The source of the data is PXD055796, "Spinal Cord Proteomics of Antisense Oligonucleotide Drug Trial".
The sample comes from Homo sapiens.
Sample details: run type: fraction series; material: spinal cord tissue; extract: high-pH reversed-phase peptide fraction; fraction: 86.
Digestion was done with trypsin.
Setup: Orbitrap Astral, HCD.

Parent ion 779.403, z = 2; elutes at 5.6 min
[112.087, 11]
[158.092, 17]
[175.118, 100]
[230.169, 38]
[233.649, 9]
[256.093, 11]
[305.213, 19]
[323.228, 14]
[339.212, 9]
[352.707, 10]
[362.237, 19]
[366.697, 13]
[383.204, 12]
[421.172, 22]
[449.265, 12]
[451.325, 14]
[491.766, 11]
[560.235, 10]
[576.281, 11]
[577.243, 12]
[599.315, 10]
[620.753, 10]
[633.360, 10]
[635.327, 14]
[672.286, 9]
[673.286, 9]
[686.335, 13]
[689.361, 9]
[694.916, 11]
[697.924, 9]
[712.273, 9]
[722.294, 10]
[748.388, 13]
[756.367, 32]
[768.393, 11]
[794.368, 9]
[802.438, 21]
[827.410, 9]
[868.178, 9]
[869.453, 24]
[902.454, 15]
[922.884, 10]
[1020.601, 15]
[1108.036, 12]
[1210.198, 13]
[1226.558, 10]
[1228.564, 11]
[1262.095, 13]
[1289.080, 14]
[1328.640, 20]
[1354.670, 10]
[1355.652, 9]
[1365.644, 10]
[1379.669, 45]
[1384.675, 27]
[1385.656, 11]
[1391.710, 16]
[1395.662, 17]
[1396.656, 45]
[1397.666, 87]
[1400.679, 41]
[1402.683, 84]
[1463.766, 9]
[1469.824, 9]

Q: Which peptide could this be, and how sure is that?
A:
#1 [TMTpro]-GSC[Carbamidomethyl]FLINTADR - confident, 99%

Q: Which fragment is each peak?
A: y_1+ at 175.118, b_4+ at 756.367, b_5+ at 869.453, y_7+ at 802.438, b_1+ at 362.237, tag ion at 305.213, y_1-NH3+ at 158.092, b_2+ at 449.265, imm(R-NH3) at 112.087, y_5+ at 576.281, y_6+ at 689.361

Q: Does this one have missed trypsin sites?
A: Missed sites: 0.

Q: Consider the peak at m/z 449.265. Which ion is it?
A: Assignment for m/z 449.265: b_2+, i.e. the first 2 residues (GS), charge 1+.

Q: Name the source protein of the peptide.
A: Retinoblastoma-binding protein 5 (RBBP5, Q15291), residues 210 to 220.

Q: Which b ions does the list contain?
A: b1, b2, b4 and b5.